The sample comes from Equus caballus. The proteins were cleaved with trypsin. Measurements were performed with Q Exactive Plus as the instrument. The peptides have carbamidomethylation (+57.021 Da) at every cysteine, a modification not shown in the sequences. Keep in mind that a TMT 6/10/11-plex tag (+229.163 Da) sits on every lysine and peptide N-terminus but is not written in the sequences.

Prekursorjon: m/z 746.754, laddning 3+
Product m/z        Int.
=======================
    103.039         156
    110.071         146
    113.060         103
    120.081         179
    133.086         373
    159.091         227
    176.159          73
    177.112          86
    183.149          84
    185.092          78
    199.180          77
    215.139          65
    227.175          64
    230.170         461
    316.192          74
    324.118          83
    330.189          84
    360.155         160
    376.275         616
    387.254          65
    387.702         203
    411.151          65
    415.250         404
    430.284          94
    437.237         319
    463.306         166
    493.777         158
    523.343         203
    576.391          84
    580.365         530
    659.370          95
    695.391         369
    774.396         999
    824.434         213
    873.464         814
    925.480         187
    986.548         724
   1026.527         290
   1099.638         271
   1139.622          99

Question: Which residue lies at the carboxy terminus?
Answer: Lysine (K)

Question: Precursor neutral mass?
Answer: Taking the proton mass 1.00728 off the m/z and then multiplying by 3 gives 2237.240 Da.

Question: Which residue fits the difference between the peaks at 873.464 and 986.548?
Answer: Gap: 113.084 | Match: leucine or isoleucine (L/I) | Residue mass: 113.084

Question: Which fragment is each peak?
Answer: 376.275 = y1 +K, 523.343 = y2 +F, 580.365 = y3 +G, 695.391 = y4 +D, 824.434 = y5 +E, 925.480 = y6 +T, 1026.527 = y7 +T, 415.250 = b2 +GQ, 659.370 = b4 +PF, 774.396 = b5 +D, 873.464 = b6 +V, 986.548 = b7 +L, 1099.638 = b8 +I, 387.254 = a2, 199.180 = internal-LI-CO, 215.139 = internal-IT, 227.175 = internal-LI, 360.155 = internal-PFD, 120.081 = immonium F, 230.170 = intact tag

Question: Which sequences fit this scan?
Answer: GQPFDVLIITTEDGFK
Assignment confidence: 99%
Not ruled out: none

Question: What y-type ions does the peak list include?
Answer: y1, y2, y3, y4, y5, y6 and y7.

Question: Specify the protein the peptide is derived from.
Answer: Galectin (LOC100066370, A0A9L0SWE1), residues 88 to 103; number of other genes with the same peptide: 1.

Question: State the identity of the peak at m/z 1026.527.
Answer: The signal at m/z 1026.527 is annotated y7: the last 7 residues (TTEDGFK), charge 1+.

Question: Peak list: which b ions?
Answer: b2, b4, b5, b6, b7 and b8.